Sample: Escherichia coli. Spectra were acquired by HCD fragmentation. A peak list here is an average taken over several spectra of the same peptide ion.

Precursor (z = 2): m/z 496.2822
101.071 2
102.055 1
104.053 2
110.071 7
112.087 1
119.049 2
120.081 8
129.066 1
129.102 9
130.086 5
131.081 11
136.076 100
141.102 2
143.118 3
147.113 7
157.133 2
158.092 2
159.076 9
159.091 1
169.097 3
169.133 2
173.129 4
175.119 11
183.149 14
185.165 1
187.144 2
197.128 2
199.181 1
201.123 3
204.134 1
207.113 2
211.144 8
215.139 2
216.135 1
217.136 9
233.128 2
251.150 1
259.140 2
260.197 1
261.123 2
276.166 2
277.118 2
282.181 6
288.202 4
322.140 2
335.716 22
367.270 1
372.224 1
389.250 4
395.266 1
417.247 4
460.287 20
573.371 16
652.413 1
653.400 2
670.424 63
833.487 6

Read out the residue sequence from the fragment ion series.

The precursor ion at m/z 496.2822 carries charge 2+, so its neutral mass is 990.550 Da.

y ladder from the C-terminus, baseline water + proton = 19.018:
y1 175.119: +156.101 = R
y2 276.166: +101.047 = T
y3 389.250: +113.084 = L/I
y4 460.287: +71.037 = A
y5 573.371: +113.084 = L/I
y6 670.424: +97.053 = P
y7 833.487: +163.063 = Y
Between the last y ion and the whole peptide (MH+): 158.07 = a gap that fits A + S, or G + T (order open)

The b series is read from the N-terminus and starts from a proton (1.007):
b2 159.076: +158.069 = a gap that fits A + S, or G + T (order open)
b3 322.140: +163.064 = Y

What the steps support is (158.069 Da)YPLALTR; they leave the rest open. Read L as L or I.

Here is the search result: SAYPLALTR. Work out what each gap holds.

158.069: SA, 158.069 by calculation
Whole peptide: calculated 990.550 Da, measured 990.550.

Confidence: confident, 99%
Labelled peaks: {"Imm-R-NH3": 112.087, "a2": 131.081, "Imm-Y": 136.076, "y1-NH3": 158.092, "b2": 159.076, "y1": 175.119, "int. PL-CO": 183.149, "int. LT-CO": 187.144, "int. LT-H2O": 197.128, "int. PL": 211.144, "int. LT": 215.139, "int. YP-CO": 233.128, "y2-NH3": 259.140, "int. YP": 261.123, "y2": 276.166, "int. PLA": 282.181, "b3": 322.140, "y6²⁺": 335.716, "y3-NH3": 372.224, "y3": 389.250, "int. PLAL": 395.266, "y7²⁺": 417.247, "y4": 460.287, "y5": 573.371, "y6-H2O": 652.413, "y6-NH3": 653.400, "y6": 670.424, "y7": 833.487}